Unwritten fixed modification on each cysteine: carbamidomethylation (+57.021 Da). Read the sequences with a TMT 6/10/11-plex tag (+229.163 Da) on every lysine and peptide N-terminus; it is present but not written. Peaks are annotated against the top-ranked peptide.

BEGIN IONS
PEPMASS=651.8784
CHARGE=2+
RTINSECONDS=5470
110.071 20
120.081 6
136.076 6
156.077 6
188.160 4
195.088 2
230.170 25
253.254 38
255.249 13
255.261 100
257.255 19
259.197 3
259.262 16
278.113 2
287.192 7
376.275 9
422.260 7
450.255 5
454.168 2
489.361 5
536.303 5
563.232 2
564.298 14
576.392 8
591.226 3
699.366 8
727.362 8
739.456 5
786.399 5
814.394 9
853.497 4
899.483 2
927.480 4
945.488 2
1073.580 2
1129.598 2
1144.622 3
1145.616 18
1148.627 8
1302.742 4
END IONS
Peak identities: 136.08 (imm. Y); 230.17 (cleaved tag); 259.20 (a1); 287.19 (b1); 376.28 (y1); 422.26 (a2); 450.26 (b2); 489.36 (y2); 536.30 (a3); 564.30 (b3); 576.39 (y3); 699.37 (a4); 727.36 (b4); 739.46 (y4); 786.40 (a5); 814.39 (b5); 853.50 (y5); 899.48 (a6); 927.48 (b6); 1302.74 (prec)
Candidate: GYNYSLK, probability 99%
Modifications: only the fixed ones; Monoisotopic mass: 1301.7385 Da; Error: +2.8 ppm; Matched intensity: 35%; Cleavages seen: 6 of 6; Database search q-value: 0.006

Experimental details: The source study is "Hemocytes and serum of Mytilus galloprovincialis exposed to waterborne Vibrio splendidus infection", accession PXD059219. Species: Mytilus galloprovincialis. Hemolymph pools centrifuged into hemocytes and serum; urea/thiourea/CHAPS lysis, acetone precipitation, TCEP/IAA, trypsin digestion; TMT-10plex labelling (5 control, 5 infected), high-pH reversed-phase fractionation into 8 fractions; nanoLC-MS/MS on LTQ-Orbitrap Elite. Proteolytic enzyme: trypsin. Recorded on LTQ Orbitrap Elite.